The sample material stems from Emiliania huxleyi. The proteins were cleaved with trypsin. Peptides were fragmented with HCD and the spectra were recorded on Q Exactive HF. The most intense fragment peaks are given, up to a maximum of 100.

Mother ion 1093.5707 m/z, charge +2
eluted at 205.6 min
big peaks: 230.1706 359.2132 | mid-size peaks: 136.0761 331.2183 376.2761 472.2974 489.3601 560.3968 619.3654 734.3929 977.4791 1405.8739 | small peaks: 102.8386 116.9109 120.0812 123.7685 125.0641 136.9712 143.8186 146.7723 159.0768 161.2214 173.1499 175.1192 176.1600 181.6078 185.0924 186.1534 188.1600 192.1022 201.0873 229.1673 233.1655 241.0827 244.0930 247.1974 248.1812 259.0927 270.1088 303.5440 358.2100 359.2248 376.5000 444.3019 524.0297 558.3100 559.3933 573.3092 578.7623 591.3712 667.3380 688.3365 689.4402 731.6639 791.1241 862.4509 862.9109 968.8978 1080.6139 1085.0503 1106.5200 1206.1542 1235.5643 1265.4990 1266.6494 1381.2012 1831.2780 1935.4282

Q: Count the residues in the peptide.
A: 14 residues.

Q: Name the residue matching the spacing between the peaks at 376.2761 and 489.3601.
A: The residue mass of leucine or isoleucine (L/I) is 113.0841, which matches the gap of 113.0840.

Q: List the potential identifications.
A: [TMT6plex]-ELFDQDEEYVEALK[TMT6plex]
Probability: 99%
Next best: none in contention

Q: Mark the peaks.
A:
m/z 230.1706: whole tag
m/z 359.2132: b1
m/z 376.2761: y1
m/z 331.2183: a1
m/z 734.3929: b4
m/z 472.2974: b2
m/z 560.3968: y3
m/z 619.3654: b3
m/z 977.4791: b6
m/z 136.0761: imm Y
m/z 489.3601: y2
m/z 444.3019: a2
m/z 120.0812: imm F
m/z 591.3712: a3
m/z 689.4402: y4
m/z 862.4509: b5
m/z 241.0827: internal EE-H2O
m/z 1080.6139: y7
m/z 244.0930: internal DQ
m/z 1106.5200: b7
m/z 259.0927: internal EE
m/z 1085.0503: precursor-NH3++
m/z 1235.5643: b8
m/z 201.0873: internal EA